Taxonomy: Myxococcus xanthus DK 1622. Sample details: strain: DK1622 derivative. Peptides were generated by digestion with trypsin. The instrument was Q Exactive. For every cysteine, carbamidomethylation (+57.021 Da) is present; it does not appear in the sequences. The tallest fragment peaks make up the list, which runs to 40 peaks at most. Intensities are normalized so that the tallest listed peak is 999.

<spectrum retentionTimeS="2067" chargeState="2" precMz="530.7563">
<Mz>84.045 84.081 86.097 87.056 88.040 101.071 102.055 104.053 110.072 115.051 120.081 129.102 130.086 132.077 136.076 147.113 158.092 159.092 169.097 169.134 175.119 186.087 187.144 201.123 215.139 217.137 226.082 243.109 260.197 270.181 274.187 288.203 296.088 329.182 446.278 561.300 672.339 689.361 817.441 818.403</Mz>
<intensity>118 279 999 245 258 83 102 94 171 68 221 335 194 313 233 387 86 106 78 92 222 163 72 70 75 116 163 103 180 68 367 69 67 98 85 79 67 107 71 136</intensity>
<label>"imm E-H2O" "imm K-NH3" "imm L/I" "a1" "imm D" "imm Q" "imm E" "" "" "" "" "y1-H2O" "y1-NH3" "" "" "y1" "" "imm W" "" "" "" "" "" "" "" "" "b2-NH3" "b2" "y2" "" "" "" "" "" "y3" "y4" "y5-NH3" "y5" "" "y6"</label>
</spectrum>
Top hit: NQEQDWLK, firm, 99%
Mods: none | Molecular formula: C46H69N13O16 | Cleavages seen: 6 of 7 | Protein: histidine kinase (MXAN_6735, Q1CXM1) | Residues: 1529-1536 | Taxon: Myxococcus xanthus | Measured neutral mass: 1059.498 Da | Order not shown by the fragments: N1-Q2